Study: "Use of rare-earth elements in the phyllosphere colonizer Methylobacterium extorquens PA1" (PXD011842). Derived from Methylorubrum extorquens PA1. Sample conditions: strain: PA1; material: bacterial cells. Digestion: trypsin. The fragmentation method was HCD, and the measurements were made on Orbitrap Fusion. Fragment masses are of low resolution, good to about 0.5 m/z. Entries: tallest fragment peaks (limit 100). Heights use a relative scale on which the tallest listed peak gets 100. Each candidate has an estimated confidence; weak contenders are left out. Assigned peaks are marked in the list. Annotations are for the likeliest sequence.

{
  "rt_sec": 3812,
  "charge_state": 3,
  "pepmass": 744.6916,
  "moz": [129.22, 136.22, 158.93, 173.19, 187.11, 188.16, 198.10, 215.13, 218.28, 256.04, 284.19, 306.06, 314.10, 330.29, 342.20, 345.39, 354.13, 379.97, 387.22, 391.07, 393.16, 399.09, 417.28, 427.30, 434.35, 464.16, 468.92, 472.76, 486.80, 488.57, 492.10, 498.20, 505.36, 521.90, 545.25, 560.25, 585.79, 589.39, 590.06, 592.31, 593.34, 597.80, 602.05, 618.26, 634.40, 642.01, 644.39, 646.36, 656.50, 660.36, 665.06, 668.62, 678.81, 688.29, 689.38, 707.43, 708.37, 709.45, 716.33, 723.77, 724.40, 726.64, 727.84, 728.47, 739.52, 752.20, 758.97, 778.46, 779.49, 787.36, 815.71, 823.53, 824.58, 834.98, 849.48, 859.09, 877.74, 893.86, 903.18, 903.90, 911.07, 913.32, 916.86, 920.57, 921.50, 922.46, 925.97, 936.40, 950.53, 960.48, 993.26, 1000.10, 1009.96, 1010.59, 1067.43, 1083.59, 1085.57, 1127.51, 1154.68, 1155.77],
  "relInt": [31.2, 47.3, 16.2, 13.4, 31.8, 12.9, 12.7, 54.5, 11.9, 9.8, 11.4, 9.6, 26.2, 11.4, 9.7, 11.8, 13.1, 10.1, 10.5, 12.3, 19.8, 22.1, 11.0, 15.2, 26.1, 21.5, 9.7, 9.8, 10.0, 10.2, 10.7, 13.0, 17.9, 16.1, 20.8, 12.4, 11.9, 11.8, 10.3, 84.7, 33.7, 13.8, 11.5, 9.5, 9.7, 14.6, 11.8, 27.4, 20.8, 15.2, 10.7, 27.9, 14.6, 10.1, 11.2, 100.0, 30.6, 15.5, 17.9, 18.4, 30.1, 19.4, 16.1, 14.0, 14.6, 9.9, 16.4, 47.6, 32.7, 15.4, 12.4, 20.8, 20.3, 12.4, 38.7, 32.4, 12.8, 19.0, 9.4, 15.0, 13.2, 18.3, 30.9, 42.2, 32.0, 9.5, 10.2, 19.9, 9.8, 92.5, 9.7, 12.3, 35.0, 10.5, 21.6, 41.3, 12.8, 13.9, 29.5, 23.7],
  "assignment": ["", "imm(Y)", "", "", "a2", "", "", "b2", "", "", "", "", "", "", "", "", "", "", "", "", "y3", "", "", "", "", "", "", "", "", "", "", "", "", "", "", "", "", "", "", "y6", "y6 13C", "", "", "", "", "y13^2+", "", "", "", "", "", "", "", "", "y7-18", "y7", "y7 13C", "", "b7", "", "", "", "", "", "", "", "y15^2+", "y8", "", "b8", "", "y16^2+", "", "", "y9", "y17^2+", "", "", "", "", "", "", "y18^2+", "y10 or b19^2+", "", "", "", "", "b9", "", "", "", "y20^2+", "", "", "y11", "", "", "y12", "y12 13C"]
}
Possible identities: {"VDVSDAEAYKAYAAAN[Deamidated]GAAFAR": "secure, 98%"}
Molecular formula: C98H146N26O34 | Mass error: +1.6 ppm | Bond coverage: 14 of 21 | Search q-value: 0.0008